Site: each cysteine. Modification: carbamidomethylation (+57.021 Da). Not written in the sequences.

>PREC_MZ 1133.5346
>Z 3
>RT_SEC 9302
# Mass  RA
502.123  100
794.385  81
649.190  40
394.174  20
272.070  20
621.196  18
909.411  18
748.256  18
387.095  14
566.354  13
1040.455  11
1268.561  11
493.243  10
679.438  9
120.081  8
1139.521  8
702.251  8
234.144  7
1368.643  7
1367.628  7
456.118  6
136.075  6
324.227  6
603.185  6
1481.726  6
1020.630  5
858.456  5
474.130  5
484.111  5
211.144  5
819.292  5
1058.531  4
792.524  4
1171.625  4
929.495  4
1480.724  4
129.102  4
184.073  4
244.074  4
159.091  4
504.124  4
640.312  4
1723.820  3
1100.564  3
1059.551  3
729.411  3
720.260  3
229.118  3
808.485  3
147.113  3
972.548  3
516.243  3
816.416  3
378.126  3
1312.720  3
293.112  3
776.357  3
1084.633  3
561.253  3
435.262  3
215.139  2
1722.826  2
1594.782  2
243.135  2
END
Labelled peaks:
m/z 120.08: imm(F)
m/z 129.10: y1-H2O
m/z 136.08: imm(Y)
m/z 147.11: y1
m/z 211.14: int PL
m/z 215.14: int LE-CO
m/z 229.12: int VE
m/z 234.14: y2
m/z 243.14: int LE
m/z 244.07: a2
m/z 272.07: b2
m/z 293.11: int EY
m/z 324.23: int PLL
m/z 378.13: int DDF
m/z 387.10: b3
m/z 394.17: y3
m/z 474.13: a4
m/z 484.11: b4-H2O
m/z 493.24: y4
m/z 502.12: b4
m/z 561.25: y10-H2O 2+
m/z 566.35: int PLLLE
m/z 621.20: a5
m/z 640.31: y5
m/z 649.19: b5
m/z 679.44: int PLLLEI
m/z 720.26: a6
m/z 748.26: b6
m/z 794.39: y7
m/z 819.29: b7
m/z 909.41: y8
m/z 1040.46: y9
m/z 1139.52: y10
m/z 1268.56: y11
m/z 1367.63: y12
m/z 1368.64: y12 isotope
m/z 1480.72: y13
m/z 1481.73: y13 isotope
m/z 1722.83: y15
m/z 1723.82: y15 isotope
ID: (-17.03)-QCDDFVAEYEPLLLEILVEVMDPGFVCSK
Estimated confidence: near certain, 99%
Theoretical neutral mass: 3397.5808 Da | Explained intensity: 85% | Bond coverage: 19 of 28 | Precursor neutral mass: 3397.582 Da | Order not shown by the fragments: Q1-C2, E8-L14, E15-I16, P23-G24

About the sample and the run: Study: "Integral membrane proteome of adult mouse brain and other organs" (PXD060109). Species sampled: Mus musculus. Conditions of this sample: genotype: wild type; material: heart; extract: integral membrane fraction (carbonate-extracted); time: adult. The peptides result from digestion with trypsin.